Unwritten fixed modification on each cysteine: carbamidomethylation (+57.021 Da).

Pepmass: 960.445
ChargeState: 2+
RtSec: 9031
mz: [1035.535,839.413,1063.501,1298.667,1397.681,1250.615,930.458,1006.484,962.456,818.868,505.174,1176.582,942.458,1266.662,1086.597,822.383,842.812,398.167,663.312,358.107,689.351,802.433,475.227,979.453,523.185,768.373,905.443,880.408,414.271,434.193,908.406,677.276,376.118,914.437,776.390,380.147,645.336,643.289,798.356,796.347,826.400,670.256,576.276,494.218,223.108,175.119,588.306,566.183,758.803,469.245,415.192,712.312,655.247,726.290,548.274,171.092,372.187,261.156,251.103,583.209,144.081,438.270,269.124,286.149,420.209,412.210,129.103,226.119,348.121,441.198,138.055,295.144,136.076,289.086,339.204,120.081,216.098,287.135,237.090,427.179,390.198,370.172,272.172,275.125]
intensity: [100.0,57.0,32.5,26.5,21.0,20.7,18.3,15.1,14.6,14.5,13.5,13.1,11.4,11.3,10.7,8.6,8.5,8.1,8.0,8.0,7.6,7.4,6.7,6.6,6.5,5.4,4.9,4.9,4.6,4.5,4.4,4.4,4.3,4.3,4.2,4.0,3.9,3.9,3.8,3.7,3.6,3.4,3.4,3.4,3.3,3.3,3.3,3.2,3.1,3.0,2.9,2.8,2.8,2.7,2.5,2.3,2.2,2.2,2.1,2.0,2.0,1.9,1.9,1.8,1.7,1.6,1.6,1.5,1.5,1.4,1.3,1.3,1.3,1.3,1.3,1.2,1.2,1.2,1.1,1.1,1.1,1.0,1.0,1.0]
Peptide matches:
1. [Acetyl]-MDSFFSQPVPGHGSTQR	near certain, 99%
Mods: acetylation on the N-terminus; Formula: C83H122N24O27S; Matched intensity: 43%; Bonds covered: 8 of 16; From protein: DNA-directed RNA polymerase II RPB3 (BN1205_036050, B6KGB1); Location: 1-17; Species: Toxoplasma gondii
What each peak is:
imm. F 120.081
y1 175.119
internal SQ 216.098
internal QP 226.119
y2-NH3 286.149
b2 289.086
internal FF 295.144
a3 348.121
b3-H2O 358.107
b3 376.118
y8²⁺ 420.209
b4-H2O 505.174
b4 523.185
y5 548.274
b5 670.256
y8-NH3 822.383
y8 839.413
y10 1035.535
y12 1250.615
y13 1397.681

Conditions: The study's record names Homo sapiens and Toxoplasma gondii RH. Conditions of this sample: strain: RH AP2XII-1 mAID / AP2XI-2 mAID; material: infected human foreskin fibroblast cells; genotype: AP2XII-1 and AP2XI-2 conditional double knockdown (auxin-inducible degron); treatment: indole-3-acetic acid (AP2 depletion); time: 48 h; medium: DMEM with 10% fetal bovine serum. Proteins were proteolysed with trypsin. Acquisition was done on Q Exactive HF.